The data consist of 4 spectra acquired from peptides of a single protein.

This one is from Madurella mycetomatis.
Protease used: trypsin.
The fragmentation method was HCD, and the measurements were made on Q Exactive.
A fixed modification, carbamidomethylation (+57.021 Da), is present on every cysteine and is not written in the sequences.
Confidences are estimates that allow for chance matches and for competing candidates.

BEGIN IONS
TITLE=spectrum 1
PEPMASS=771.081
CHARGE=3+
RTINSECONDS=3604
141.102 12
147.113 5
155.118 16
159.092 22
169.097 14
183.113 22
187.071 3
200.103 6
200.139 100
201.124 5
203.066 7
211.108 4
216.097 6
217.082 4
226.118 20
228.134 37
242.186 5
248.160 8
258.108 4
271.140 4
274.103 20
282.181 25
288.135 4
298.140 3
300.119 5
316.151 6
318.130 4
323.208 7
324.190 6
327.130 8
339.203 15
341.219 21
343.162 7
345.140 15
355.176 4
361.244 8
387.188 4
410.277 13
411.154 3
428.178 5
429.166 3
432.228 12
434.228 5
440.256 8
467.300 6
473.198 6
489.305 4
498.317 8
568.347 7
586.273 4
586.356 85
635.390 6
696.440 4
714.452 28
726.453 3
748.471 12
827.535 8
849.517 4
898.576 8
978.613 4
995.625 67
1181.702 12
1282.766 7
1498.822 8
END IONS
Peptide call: NLLSDAAQSETWPAIKPQITK
Reliability: secure
Labelled peaks:
147.113: y1
248.160: y2
361.244: y3
489.305: y4
586.356: y5
714.452: y6
827.535: y7
898.576: y8
995.625: y9
498.317: y9^2
1181.702: y10
1282.766: y11
1498.822: y13
228.134: b2
341.219: b3
568.347: y5-18
696.440: y6-18
211.108: b2-17
323.208: b3-18
324.190: b3-17
200.139: a2
141.102: internal PA-28
169.097: internal PA
183.113: internal LS-18
187.071: internal DA
200.103: internal AQ
201.124: internal LS
203.066: internal SD
216.097: internal QS
217.082: internal SE
226.118: internal PQ
242.186: internal IK
258.108: internal DAA
271.140: internal AAQ
274.103: internal SDA
282.181: internal PAI
288.135: internal TW
298.140: internal LSD-18
300.119: internal SET-18
316.151: internal LSD
318.130: internal SET
327.130: internal QSE-18
339.203: internal PQI
345.140: internal QSE
355.176: internal WPA
387.188: internal LSDA
410.277: internal PAIK
467.300: internal IKPQ
635.390: internal PAIKPQ
159.092: imm. W

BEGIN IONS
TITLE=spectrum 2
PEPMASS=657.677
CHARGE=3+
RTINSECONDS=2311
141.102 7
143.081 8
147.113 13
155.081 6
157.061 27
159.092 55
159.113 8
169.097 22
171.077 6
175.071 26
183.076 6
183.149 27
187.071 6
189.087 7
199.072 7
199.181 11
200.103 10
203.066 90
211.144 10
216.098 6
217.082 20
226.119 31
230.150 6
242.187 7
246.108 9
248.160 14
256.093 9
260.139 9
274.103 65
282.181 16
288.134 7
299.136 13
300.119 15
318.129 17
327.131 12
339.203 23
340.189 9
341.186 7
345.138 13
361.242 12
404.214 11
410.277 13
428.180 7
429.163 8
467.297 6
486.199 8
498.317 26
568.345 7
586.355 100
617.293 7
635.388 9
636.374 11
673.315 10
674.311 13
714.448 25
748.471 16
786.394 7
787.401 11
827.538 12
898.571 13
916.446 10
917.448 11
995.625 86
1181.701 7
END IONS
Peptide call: SDAAQSETWPAIKPQITK
Reliability: secure
Labelled peaks:
147.113: y1
248.160: y2
361.242: y3
586.355: y5
714.448: y6
827.538: y7
898.571: y8
995.625: y9
498.317: y9^2
1181.701: y10
203.066: b2
274.103: b3
345.138: b4
230.150: y2-18
568.345: y5-18
256.093: b3-18
327.131: b4-18
175.071: a2
246.108: a3
141.102: internal PA-28
143.081: internal AA
169.097: internal PA
187.071: internal DA
189.087: internal SE-28
199.072: internal SE-18
200.103: internal AQ
216.098: internal QS
217.082: internal SE
226.119: internal PQ
242.187: internal IK
260.139: internal TW-28
282.181: internal PAI
288.134: internal TW
300.119: internal SET-18
318.129: internal SET
339.203: internal PQI
410.277: internal PAIK
467.297: internal IKPQ
635.388: internal PAIKPQ
159.092: imm. W

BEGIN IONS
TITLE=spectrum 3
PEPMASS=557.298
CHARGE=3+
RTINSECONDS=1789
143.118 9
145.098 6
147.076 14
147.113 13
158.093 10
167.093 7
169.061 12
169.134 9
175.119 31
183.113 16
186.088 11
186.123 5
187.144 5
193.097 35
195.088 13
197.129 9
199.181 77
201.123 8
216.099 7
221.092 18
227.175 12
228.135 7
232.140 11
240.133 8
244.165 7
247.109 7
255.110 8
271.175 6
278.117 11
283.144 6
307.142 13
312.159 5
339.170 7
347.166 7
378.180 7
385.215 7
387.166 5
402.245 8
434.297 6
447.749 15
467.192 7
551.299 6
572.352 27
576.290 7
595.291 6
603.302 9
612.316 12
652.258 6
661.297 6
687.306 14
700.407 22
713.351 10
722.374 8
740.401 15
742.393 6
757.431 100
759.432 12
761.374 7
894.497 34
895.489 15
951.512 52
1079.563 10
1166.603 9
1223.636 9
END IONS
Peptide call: LIGYGSQGHGQGLNLR
Reliability: secure
Labelled peaks:
175.119: y1
402.245: y3
572.352: y5
700.407: y6
757.431: y7
894.497: y8
447.749: y8^2
951.512: y9
1079.563: y10
1166.603: y11
612.316: y12^2
227.175: b2
158.093: y1-17
271.175: y2-17
740.401: y7-17
713.351: y14-18^2
199.181: a2
551.299: p-18^3
167.093: internal GH-28
186.088: internal QG
193.097: internal GY-28
195.088: internal GH
216.099: internal SQ
221.092: internal GY
228.135: internal LN

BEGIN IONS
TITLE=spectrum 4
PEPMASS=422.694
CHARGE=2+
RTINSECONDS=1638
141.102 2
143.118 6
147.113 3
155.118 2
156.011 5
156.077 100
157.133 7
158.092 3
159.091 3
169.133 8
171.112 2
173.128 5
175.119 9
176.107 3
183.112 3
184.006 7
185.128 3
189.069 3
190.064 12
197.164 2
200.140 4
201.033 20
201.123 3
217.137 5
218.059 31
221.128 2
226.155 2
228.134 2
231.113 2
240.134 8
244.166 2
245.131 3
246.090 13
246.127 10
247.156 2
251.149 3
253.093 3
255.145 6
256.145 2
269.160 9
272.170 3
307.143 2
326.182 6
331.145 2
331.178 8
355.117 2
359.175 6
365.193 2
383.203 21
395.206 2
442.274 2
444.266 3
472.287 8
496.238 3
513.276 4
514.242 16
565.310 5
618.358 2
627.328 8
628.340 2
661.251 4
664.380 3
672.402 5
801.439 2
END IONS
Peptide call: GCLMGGIH
Reliability: secure
Labelled peaks:
156.077: y1
269.160: y2
326.182: y3
383.203: y4
514.242: y5
627.328: y6
218.059: b2
331.145: b3
251.149: y2-18
365.193: y4-18
190.064: a2
143.118: internal GI-28
171.112: internal GI
189.069: internal MG
217.137: internal LM-28
228.134: internal GGI
245.131: internal LM
246.090: internal MGG
359.175: internal LMGG

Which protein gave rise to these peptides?
Ketol-acid reductoisomerase, mitochondrial (MMYC01_202957, A0A175WE38).

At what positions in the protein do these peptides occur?
LIGYGSQGHGQGLNLR (92-107), NLLSDAAQSETWPAIKPQITK (153-173), SDAAQSETWPAIKPQITK (156-173), GCLMGGIH (271-278).

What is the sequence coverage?
They cover 45 of 406 residues (11%).